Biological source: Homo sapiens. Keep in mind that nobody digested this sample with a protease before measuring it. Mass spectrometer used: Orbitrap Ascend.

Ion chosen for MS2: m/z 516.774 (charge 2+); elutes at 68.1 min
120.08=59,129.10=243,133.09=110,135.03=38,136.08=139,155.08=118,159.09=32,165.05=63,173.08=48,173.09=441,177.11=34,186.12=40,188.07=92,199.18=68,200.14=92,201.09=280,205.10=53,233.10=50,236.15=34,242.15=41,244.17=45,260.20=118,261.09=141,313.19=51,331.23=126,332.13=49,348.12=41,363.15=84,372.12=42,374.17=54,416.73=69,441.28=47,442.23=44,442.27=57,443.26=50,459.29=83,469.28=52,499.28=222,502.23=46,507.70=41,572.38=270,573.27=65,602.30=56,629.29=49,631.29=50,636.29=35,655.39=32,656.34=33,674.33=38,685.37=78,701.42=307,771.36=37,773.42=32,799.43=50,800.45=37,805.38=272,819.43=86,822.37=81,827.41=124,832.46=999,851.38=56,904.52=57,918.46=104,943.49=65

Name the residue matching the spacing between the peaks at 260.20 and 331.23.
Difference 71.03, in line with alanine (A) (residue mass 71.04).

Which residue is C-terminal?
Leucine or isoleucine, written L/I.

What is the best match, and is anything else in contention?
AEMELQAKL (99%)

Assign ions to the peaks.
a2 = 173.09; int. AK = 200.14; b2 = 201.09; int. EM-CO = 233.10; int. LQ = 242.15; y2 = 260.20; int. EM = 261.09; int. LQA = 313.19; y3 = 331.23; b3 = 332.13; int. MEL = 374.17; y7++ = 416.73; y4-H2O = 441.28; int. ELQA = 442.23; y4-NH3 = 442.27; y4 = 459.29; int. MELQ = 502.23; y5 = 572.38; y6 = 701.42; y7 = 832.46; y8-H2O = 943.49

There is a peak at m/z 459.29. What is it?
The ion y4 accounts for m/z 459.29: the last 4 residues (QAKL), charge 1+.

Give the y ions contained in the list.
y2, y3, y4, y5, y6 and y7.

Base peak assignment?
The annotation at m/z 832.46 is y7, which stands for the last 7 residues (MELQAKL), charge 1+.

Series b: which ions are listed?
b2 and b3.